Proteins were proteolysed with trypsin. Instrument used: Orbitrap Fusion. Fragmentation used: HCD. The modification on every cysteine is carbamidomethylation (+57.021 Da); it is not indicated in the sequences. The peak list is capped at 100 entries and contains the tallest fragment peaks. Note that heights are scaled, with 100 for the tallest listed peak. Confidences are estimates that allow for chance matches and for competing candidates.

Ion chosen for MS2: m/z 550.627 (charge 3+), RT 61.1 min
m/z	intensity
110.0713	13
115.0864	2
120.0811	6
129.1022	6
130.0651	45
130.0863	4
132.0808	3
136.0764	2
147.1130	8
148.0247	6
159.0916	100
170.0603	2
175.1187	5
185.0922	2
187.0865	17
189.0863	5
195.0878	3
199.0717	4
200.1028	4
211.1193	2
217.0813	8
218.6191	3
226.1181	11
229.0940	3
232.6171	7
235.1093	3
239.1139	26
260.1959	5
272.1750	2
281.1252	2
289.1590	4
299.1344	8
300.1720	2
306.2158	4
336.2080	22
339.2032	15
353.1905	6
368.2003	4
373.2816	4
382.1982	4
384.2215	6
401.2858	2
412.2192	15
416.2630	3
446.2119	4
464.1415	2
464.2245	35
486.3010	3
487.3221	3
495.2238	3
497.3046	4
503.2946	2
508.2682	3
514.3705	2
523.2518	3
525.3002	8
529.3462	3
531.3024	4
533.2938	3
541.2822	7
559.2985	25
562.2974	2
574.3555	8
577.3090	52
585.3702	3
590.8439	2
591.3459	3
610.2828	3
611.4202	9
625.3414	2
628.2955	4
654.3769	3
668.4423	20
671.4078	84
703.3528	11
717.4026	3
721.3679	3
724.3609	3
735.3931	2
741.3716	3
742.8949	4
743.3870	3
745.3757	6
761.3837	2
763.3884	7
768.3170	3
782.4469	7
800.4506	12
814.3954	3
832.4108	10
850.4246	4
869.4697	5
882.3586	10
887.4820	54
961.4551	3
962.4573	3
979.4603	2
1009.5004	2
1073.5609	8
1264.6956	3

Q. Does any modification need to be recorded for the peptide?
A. Nope.

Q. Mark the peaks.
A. 147.1130 y1 +K, 260.1959 y2 +L, 373.2816 y3 +L, 487.3221 y4 +N, 574.3555 y5 +S, 671.4078 y6 +P, 336.2080 y6++, 800.4506 y7 +E, 887.4820 y8 +S, 1073.5609 y9 +W, 239.1139 b2 +HT, 464.2245 b4 +PQ, 232.6171 b4++, 577.3090 b5 +L, 289.1590 b5++, 763.3884 b6 +W, 382.1982 b6++, 850.4246 b7 +S, 979.4603 b8 +E, 129.1022 y1-H2O, 130.0863 y1-NH3, 654.3769 y6-NH3, 782.4469 y7-H2O, 869.4697 y8-H2O, 446.2119 b4-H2O, 559.2985 b5-H2O, 745.3757 b6-H2O, 832.4108 b7-H2O, 961.4551 b8-H2O, 211.1193 a2, 735.3931 a6, 185.0922 internal PS, 189.0863 internal SE-CO, 199.0717 internal SE-H2O, 217.0813 internal SE, 226.1181 internal PQ, 272.1750 internal LW-CO, 281.1252 internal PSN-H2O, 299.1344 internal PSN, 300.1720 internal LW, 339.2032 internal PQL, 412.2192 internal PSNL, 525.3002 internal PSNLL, 110.0713 immonium H, 159.0916 immonium W, 962.4573 b8-H2O iso1

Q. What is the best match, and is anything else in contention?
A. HTPQLWSEPSNLLK
Confidence: 99%
Not ruled out: none